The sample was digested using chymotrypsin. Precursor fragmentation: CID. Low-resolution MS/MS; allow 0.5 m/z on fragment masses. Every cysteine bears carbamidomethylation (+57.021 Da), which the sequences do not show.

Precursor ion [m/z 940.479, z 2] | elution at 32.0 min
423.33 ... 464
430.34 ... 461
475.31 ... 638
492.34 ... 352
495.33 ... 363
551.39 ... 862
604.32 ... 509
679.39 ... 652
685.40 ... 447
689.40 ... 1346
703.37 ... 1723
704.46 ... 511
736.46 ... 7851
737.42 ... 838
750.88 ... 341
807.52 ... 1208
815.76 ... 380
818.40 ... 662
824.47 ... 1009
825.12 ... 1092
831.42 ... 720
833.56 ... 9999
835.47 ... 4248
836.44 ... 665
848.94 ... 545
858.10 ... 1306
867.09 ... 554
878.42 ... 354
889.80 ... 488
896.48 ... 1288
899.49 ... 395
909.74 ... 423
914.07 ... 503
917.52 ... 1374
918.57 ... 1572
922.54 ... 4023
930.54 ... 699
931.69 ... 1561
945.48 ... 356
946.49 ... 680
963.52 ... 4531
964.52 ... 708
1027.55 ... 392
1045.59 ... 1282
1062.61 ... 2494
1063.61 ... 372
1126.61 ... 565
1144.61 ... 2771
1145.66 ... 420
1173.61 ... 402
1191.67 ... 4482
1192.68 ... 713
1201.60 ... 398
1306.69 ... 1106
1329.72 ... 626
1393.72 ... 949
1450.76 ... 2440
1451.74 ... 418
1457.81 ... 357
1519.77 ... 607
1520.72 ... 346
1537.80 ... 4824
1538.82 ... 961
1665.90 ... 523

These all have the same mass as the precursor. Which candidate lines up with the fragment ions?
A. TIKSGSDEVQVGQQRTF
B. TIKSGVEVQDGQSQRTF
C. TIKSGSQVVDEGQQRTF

Final answer: A, TIKSGSDEVQVGQQRTF.

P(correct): 0.99
Peak identities: y3 = 423.33 | y4 = 551.39 | y5 = 679.39 | y6 = 736.46 | y7 = 835.47 | y8 = 963.52 | y9 = 1062.61 | y10 = 1191.67 | y11 = 1306.69 | y12 = 1393.72 | y13 = 1450.76 | y14 = 1537.80 | y15 = 1665.90 | y15++ = 833.56 | b4 = 430.34 | b7 = 689.40 | b8 = 818.40 | b9 = 917.52 | b10 = 1045.59 | b11 = 1144.61 | b12 = 1201.60 | b13 = 1329.72 | b14 = 1457.81 | b15++ = 807.52 | b16++ = 858.10 | y8-H2O = 945.48 | y8-NH3 = 946.49 | y10-H2O = 1173.61 | y14-H2O = 1519.77 | y15-H2O++ = 824.47 | b9-H2O = 899.49 | b10-H2O = 1027.55 | b11-H2O = 1126.61 | parent-H2O++ = 931.69 | y6 isotope = 737.42 | y7 isotope = 836.44 | y8 isotope = 964.52 | y9 isotope = 1063.61 | b11 isotope = 1145.66 | y10 isotope = 1192.68 | y13 isotope = 1451.74 | y14 isotope = 1538.82